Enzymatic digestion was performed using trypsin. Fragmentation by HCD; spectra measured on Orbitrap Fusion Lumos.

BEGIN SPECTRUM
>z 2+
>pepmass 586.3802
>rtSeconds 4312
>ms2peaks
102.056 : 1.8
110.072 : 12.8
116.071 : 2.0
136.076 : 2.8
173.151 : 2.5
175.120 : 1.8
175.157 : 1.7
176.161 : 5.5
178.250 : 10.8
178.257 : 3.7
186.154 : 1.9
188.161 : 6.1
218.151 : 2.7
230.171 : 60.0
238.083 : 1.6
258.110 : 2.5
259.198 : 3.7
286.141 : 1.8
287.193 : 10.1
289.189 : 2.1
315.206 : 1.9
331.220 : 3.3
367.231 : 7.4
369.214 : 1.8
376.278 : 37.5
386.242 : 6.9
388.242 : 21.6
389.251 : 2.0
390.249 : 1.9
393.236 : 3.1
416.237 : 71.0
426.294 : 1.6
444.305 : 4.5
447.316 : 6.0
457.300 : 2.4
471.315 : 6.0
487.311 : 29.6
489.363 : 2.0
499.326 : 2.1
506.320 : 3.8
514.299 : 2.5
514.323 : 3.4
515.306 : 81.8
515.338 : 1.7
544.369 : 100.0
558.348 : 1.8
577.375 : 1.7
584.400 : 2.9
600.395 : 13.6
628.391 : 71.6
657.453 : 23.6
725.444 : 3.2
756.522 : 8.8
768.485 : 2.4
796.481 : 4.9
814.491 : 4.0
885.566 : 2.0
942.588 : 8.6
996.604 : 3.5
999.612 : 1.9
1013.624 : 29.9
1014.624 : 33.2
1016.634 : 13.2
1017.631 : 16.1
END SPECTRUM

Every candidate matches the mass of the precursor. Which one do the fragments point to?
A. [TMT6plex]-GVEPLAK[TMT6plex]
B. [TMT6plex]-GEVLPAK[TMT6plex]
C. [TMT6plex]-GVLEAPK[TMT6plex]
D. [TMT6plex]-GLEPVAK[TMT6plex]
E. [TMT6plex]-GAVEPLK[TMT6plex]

Option: B; peptide: [TMT6plex]-GEVLPAK[TMT6plex].

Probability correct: 0.99
Peak assignments: 544.369 (y3), 515.306 (b3), 628.391 (b4), 416.237 (b2), 230.171 (whole tag), 376.278 (y1), 487.311 (a3), 657.453 (y4), 388.242 (a2), 600.395 (a4), 287.193 (b1), 756.522 (y5), 447.316 (y2), 796.481 (b6), 259.198 (a1), 725.444 (b5), 768.485 (a6), 885.566 (y6), 102.056 (imm(E)), 577.375 (precursor-H2O^2)